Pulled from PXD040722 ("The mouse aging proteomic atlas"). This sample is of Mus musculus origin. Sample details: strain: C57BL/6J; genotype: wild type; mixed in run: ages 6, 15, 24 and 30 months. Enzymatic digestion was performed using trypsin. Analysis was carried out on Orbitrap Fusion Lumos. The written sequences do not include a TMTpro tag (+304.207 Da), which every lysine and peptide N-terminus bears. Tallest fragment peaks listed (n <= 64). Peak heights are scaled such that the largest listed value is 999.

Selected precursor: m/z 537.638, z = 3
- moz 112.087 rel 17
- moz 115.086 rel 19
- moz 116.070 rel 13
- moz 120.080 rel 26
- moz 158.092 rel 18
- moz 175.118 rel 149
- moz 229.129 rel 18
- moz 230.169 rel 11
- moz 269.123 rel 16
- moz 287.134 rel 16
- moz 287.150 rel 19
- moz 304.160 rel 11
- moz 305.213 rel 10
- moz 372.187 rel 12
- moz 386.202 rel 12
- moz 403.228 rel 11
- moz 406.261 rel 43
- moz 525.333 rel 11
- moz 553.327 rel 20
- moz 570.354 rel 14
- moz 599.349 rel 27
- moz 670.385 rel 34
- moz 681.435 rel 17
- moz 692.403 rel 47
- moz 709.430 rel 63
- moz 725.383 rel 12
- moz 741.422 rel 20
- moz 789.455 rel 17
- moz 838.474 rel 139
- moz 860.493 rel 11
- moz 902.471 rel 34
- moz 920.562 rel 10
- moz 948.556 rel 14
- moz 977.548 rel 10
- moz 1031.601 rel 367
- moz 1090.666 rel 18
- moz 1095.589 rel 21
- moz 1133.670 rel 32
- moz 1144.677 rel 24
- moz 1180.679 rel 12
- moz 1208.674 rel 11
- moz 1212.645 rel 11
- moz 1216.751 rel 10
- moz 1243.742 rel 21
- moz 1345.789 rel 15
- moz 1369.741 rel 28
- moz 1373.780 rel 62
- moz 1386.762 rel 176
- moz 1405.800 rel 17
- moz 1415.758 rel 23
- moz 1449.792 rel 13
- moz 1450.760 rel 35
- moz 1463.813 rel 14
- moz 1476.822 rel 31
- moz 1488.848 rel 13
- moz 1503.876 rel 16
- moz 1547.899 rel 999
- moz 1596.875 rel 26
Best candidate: TFRPAAM(+15.99)LVER [very strong, 99%]
PTMs: oxidation on M7
Formula: C65[13C]7H120N18[15N]2O19S
Matched intensity: 30%
Bond coverage: 8 of 10
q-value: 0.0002
Taxon: Mus musculus
Fragment ions:
R-NH3 immonium	112.087
F immonium	120.080
y1-NH3	158.092
y1	175.118
y2-NH3	287.134
y2	304.160
whole tag	305.213
y3-NH3	386.202
y3	403.228
b1	406.261
a2	525.333
b2	553.327
y5-CH4SO	599.349
y6-CH4SO	670.385
a3	681.435
b3-NH3	692.403
b3	709.430
y7-CH4SO	741.422
b4-NH3	789.455
y8-CH4SO	838.474
b5-NH3	860.493
y8	902.471
a6	920.562
b6	948.556
b7	1095.589
b8-CH4SO	1144.677
a8	1180.679
b8	1208.674
b9-CH4SO	1243.742